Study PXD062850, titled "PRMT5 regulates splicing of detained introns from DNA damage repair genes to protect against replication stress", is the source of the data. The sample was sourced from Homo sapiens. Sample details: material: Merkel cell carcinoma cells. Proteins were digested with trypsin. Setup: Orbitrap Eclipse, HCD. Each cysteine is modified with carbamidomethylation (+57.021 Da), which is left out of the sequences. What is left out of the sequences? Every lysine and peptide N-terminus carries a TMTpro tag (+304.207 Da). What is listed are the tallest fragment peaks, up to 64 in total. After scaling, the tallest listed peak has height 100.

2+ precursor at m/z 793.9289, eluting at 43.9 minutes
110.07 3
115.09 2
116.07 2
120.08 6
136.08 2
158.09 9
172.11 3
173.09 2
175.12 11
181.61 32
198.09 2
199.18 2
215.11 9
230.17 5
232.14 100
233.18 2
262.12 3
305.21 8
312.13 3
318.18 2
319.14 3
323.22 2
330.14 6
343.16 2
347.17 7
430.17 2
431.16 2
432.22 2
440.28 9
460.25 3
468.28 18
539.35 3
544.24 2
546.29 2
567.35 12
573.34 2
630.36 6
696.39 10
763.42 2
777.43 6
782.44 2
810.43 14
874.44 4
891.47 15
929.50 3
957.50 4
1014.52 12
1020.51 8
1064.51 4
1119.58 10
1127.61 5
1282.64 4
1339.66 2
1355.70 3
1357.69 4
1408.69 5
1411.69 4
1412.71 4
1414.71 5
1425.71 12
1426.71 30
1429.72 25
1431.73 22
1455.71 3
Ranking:
1. YVENFGLIDGR (confidence 99%)
Elemental formula: C66[13C]7H112N16[15N]2O21
Calculated monoisotopic mass: 1585.8425 Da
Share of listed intensity explained: 62%
Backbone bonds with an ion: 10 of 10
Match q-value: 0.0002
Order taken from the database: none
Labelled peaks: 175.12 (y1); 232.14 (y2); 347.17 (y3); 460.25 (y4); 573.34 (y5); 630.36 (y6); 777.43 (y7); 891.47 (y8); 1020.51 (y9); 1119.58 (y10); 468.28 (b1); 567.35 (b2); 696.39 (b3); 810.43 (b4); 957.50 (b5); 1014.52 (b6); 1127.61 (b7); 158.09 (y1-NH3); 215.11 (y2-NH3); 330.14 (y3-NH3); 874.44 (y8-NH3); 440.28 (a1); 539.35 (a2); 782.44 (a4); 929.50 (a5); 262.12 (int. NF); 318.18 (int. FGL); 319.14 (int. NFG); 343.16 (int. VEN); 432.22 (int. NFGL); 120.08 (immonium F); 136.08 (immonium Y); 305.21 (intact tag)